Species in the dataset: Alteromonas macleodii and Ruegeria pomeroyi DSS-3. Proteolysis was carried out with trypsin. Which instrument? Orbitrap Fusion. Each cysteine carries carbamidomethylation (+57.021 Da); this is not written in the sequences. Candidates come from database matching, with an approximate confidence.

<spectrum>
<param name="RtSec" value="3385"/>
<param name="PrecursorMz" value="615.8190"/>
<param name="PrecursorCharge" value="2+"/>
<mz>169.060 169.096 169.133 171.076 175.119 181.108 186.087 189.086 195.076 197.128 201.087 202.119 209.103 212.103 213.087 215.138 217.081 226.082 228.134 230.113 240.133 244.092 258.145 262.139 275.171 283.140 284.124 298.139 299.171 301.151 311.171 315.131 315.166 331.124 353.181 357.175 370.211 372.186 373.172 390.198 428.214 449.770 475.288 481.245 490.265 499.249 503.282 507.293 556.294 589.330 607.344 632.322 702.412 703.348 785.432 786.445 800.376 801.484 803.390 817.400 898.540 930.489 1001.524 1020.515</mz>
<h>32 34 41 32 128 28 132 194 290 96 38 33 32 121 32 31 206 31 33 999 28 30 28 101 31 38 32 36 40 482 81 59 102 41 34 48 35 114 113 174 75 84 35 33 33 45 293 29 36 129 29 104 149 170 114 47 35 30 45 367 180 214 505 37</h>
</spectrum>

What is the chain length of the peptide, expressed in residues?
11 amino acid residues.

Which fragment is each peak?
262.139 [y2+], 390.198 [y3+], 503.282 [y4+], 632.322 [y5+], 817.400 [y7+], 930.489 [y8+], 1001.524 [y9+], 230.113 [b2+], 301.151 [b3+], 372.186 [y3-H2O+], 373.172 [y3-NH3+], 800.376 [y7-NH3+], 556.294 [y10-H2O++], 212.103 [b2-H2O+], 213.087 [b2-NH3+], 283.140 [b3-H2O+], 284.124 [b3-NH3+], 202.119 [a2+], 186.087 [int NA], 201.087 [int AE], 228.134 [int LN], 244.092 [int QD], 299.171 [int ALN], 315.131 [int NAE], 357.175 [int LQD], 370.211 [int ALNA], 428.214 [int LNAE]

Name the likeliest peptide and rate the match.
TQALNAELQDK
Certainty: almost certain, 99%

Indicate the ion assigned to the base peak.
Peak at m/z 230.113, assigned b2+: the first 2 residues (TQ), charge 1+.

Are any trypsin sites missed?
None.

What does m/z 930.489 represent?
Ion y8+ is the peak at m/z 930.489: the last 8 residues (LNAELQDK), charge 1+.